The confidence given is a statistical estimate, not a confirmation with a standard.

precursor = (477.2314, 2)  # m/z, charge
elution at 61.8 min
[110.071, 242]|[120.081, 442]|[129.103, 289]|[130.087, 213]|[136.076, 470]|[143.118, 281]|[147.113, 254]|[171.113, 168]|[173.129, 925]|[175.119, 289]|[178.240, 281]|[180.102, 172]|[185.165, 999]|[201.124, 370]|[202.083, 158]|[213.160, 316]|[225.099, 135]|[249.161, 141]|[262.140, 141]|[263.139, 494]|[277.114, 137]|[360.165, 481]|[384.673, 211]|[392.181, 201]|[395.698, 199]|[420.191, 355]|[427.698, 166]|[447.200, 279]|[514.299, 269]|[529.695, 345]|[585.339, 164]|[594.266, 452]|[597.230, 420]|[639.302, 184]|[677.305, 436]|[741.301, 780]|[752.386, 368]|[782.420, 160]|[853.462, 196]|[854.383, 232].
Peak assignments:
| m/z | ion |
|---|---|
| 360.165 | y3 |
| 447.200 | y4 |
| 594.266 | y5 |
| 741.301 | y6 |
| 854.383 | y7 |
| 427.698 | y7^2 |
| 213.160 | b2 |
| 677.305 | y6-CH4SO |
| 395.698 | y7-CH4SO^2 |
| 185.165 | a2 |
| 110.071 | imm. H |
| 120.081 | imm. F |
First choice: VLM(ox)FSHGF
Posterior probability: 99%
Chemical formula: C45H64N10O11S | Calculated mass: 952.4477 Da | Error: +0.6 ppm | Share of listed intensity explained: 39% | Cleavages seen: 5 of 7 | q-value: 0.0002 | Neutral mass: 952.448 Da

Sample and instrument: The sample analysed here came from Moorella thermoacetica ATCC 39073. Proteomics of the Moorella thermoacetica-CdS photosynthetic biohybrid system, aiming to clarify electron transport, CO2 fixation and energy production. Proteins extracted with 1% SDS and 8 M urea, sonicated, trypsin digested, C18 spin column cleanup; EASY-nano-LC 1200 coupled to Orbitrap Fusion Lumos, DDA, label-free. Conditions of this sample: strain: ATCC 39073. Proteolytic enzyme: trypsin. The peptide ions were fragmented by HCD; the mass spectrometer was Orbitrap Fusion Lumos.